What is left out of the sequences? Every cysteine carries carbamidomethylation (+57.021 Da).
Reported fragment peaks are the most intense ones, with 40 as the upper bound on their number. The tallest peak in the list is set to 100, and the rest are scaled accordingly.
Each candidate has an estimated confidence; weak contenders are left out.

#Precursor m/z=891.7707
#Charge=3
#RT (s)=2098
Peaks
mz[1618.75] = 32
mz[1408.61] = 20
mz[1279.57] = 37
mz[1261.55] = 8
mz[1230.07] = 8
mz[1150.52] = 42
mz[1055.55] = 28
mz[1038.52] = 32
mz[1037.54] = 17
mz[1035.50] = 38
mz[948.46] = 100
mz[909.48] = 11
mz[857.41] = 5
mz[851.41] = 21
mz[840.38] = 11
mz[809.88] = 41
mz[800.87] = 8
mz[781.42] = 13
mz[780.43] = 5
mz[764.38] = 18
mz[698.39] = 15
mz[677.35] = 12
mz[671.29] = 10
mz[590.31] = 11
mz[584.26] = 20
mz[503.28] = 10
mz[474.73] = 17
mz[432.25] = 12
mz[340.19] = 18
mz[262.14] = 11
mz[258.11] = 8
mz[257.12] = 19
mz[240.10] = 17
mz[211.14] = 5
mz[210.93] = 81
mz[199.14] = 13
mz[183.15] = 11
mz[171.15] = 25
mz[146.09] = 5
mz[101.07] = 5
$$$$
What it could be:
1. GSVGAVVVKQEPLEEDSPSSSSAGLDK via the M+1 peak | toss-up, 50%
2. GSVGAVVVKQ[Deamidated]EPLEEDSPSSSSAGLDK | toss-up, 40%
Source protein: Fos-related antigen 2 (FOSL2, P15408)
Position in protein: 214-240
Species: Homo sapiens
Marked peaks (best match): 101.07 = immonium Q | 171.15 = internal VV-CO | 183.15 = internal PL-CO | 199.14 = internal VV | 211.14 = internal PL | 240.10 = internal QE-H2O | 258.11 = internal QE | 262.14 = y2 | 340.19 = internal EPL | 432.25 = y4 | 474.73 = y10(2+) | 503.28 = y5 | 584.26 = internal PLEED | 590.31 = y6 | 671.29 = internal PLEEDS | 677.35 = y7 | 764.38 = y8 | 800.87 = y16-H2O(2+) | 809.88 = y16(2+) | 851.41 = y9 | 948.46 = y10 | 1035.50 = y11 | 1150.52 = y12 | 1261.55 = y13-H2O | 1279.57 = y13 | 1408.61 = y14 | 1618.75 = y16

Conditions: Species sampled: Homo sapiens. Sample details: strain: U2OS; material: cells; extract: SUMO-modified peptides enriched; method: Q Exactive HF, fractionated; fraction: fraction 1. The spectra were recorded with HCD fragmentation.